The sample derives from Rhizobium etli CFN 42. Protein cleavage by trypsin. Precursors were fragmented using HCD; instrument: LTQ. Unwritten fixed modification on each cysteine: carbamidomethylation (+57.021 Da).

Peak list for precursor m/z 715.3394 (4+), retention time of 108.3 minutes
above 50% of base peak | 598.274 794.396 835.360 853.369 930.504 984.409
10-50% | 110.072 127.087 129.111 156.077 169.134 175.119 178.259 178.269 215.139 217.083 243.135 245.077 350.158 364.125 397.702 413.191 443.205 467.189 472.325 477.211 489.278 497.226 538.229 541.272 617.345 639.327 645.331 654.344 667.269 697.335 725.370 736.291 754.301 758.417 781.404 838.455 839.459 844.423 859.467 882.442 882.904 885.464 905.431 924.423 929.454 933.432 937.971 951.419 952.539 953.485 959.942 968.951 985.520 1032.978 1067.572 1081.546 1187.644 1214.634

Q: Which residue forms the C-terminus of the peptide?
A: Histidine [H].

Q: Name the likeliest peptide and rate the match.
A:
1. AEEHAESVMPGFTHLQTAQPVTFGHH (firm)

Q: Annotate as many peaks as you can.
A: 110.072: immonium H | 156.077: y1+ | 217.083: int ES | 350.158: y3+ | 397.702: y7++ | 443.205: int GFTH | 467.189: b4+ | 497.226: y4+ | 538.229: b5+ | 598.274: y5+ | 639.327: int PVTFGH | 667.269: b6+ | 736.291: b7-H2O+ | 754.301: b7+ | 794.396: y7+ | 835.360: b8-H2O+ | 853.369: b8+ | 882.904: b16++ | 905.431: y8-NH3+ | 924.423: b17-H2O++ | 929.454: y17-NH3++ | 933.432: b17++ | 937.971: y17++ | 959.942: b18-H2O++ | 968.951: b18++ | 984.409: b9+ | 1032.978: b19++

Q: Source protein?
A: Argininosuccinate lyase (argH, Q2K3P2), residues 153 to 178.

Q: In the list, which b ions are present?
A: b4, b5, b6, b7, b8, b9, b16, b17, b18 and b19.